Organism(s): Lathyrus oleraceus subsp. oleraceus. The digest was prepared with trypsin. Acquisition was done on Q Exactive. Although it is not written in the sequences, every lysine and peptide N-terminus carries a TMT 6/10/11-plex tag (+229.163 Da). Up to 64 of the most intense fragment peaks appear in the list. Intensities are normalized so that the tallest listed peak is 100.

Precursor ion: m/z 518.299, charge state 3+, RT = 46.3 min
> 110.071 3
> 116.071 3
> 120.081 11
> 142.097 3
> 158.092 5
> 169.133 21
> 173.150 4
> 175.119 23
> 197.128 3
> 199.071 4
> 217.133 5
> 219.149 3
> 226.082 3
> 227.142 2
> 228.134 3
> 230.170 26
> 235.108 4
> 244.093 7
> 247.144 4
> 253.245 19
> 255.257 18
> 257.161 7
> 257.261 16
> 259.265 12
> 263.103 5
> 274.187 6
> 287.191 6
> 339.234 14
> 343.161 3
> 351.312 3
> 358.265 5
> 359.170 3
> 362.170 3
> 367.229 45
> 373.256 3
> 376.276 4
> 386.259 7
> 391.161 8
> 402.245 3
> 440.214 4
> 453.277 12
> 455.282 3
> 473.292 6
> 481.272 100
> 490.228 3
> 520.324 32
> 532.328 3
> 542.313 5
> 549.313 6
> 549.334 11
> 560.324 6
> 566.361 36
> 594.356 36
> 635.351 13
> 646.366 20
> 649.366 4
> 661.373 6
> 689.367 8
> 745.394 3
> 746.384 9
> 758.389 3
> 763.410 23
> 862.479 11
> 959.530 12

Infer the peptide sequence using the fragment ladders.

Converting the precursor at m/z 518.299 (3+) to neutral mass gives 1551.875 Da.

Reading the y ions from the C-terminus, with water plus a proton (19.018) as the start:
y1 175.119: +156.101 = R
y2 274.187: +99.068 = V
y3 373.256: +99.069 = V
y4 520.324: +147.068 = F
y5 635.351: +115.027 = D
y6 763.410: +128.059 = Q
y7 862.479: +99.069 = V
y8 959.530: +97.051 = P
Interval from the last y ion to the full peptide (MH+): 593.35 = a gap, not read here

With a proton (1.007) as the starting point, the b ladder from the N-terminus reads:
b1 367.229: +366.222 = H with the terminal +229.16
b2 481.272: +114.043 = N
b3 594.356: +113.084 = L/I

Peptide matched to the spectrum: HNLPVQDFVVR, computed mass 1551.872 Da. The masses do not tell L from I, so that choice is not read from the ladders.

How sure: confident, 99%
Ions assigned:
  175.119 y1
  274.187 y2
  373.256 y3
  520.324 y4
  635.351 y5
  763.410 y6
  862.479 y7
  959.530 y8
  367.229 b1
  481.272 b2
  594.356 b3
  158.092 y1-NH3
  257.161 y2-NH3
  745.394 y6-H2O
  746.384 y6-NH3
  339.234 a1
  453.277 a2
  566.361 a3
  169.133 int. PV-CO
  197.128 int. PV
  219.149 int. FV-CO
  228.134 int. NL
  235.108 int. DF-CO
  244.093 int. QD
  247.144 int. FV
  263.103 int. DF
  343.161 int. VQD
  362.170 int. DFV
  391.161 int. QDF
  440.214 int. PVQD
  490.228 int. VQDF
  110.071 immonium H
  120.081 immonium F
  230.170 cleaved tag
Further peaks fit a co-eluting peptide: GVSSESEPFNLR [z=3] - b2 386.259, y3 402.245, b3 473.292, y4 549.313, b4 560.324, y5 646.366, b5 689.367